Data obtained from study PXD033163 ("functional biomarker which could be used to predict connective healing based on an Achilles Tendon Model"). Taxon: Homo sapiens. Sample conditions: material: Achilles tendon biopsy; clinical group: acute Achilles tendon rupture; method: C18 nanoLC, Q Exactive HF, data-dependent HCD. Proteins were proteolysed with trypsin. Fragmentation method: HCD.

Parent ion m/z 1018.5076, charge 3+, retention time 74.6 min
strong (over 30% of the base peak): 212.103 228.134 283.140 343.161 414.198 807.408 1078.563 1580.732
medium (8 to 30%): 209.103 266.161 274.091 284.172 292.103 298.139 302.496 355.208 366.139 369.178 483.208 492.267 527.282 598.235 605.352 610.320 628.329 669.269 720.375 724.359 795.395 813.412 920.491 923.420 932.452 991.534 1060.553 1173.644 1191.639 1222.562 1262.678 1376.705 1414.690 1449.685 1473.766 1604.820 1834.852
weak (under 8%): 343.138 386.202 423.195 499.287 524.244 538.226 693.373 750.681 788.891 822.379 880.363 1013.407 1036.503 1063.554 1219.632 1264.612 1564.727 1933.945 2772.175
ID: [Carbamidomethyl]-VADALTNAVAHVDDMPNALSALSDLHAHK
Certainty: medium
Explained peaks:
- 284.172: y2
- 355.208: y3
- 492.267: y4
- 605.352: y5
- 720.375: y6
- 807.408: y7
- 920.491: y8
- 991.534: y9
- 1078.563: y10
- 1191.639: y11
- 1262.678: y12
- 1473.766: y14
- 1604.820: y15
- 1834.852: y17
- 1933.945: y18
- 228.134: b2
- 343.161: b3
- 414.198: b4
- 527.282: b5
- 628.329: b6
- 813.412: b8
- 1219.632: b12
- 610.320: b12^2+
- 1449.685: b14
- 1580.732: b15
- 266.161: y2-H2O
- 1060.553: y10-H2O
- 1173.644: y11-H2O
- 724.359: b7-H2O
- 795.395: b8-H2O
- 923.420: b18-NH3^2+
- 386.202: a4
- 499.287: a5
- 209.103: internal-AH
- 212.103: internal-PN
- 283.140: internal-PNA
- 423.195: internal-AHVD